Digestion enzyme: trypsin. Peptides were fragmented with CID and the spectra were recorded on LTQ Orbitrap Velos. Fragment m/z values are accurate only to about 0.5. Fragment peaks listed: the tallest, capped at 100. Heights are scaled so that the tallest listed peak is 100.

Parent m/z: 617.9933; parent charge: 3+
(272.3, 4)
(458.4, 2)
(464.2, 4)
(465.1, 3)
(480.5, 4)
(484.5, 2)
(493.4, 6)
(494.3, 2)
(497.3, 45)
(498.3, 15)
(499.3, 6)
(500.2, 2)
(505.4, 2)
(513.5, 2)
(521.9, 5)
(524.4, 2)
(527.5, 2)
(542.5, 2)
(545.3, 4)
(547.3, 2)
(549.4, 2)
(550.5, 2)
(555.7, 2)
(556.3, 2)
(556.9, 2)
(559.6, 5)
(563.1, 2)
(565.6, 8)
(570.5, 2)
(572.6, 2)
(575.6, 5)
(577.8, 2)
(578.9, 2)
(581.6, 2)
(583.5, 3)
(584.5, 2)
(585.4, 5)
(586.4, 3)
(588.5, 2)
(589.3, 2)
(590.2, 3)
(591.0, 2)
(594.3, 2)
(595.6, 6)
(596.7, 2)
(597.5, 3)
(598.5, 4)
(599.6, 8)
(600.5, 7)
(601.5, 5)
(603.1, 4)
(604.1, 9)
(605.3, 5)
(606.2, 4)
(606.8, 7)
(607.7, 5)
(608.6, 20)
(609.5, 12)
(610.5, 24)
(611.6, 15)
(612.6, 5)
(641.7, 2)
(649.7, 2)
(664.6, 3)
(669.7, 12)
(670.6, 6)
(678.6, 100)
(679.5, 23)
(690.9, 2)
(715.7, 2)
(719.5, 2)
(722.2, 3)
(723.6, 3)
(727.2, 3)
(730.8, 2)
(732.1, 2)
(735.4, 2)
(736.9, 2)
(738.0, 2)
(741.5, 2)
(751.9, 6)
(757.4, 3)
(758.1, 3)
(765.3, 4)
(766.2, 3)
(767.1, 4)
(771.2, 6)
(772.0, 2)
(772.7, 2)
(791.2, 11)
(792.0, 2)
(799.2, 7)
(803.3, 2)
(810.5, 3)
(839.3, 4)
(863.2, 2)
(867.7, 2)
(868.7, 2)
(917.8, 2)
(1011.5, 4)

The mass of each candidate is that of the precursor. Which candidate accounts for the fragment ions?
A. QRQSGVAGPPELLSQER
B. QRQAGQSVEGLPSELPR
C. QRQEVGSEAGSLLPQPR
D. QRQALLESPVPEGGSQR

Answer: C
In terms of matched b and y ions, the counts are 7 for A, 9 for B, 17 for C and 7 for D.

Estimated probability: 0.99
Fragment annotation: 272.3 [y2]; 497.3 [y4]; 610.5 [y5]; 723.6 [y6]; 810.5 [y7]; 565.6 [b11²⁺]; 678.6 [b13²⁺]; 791.2 [b15²⁺]; 498.3 [y4 M+1]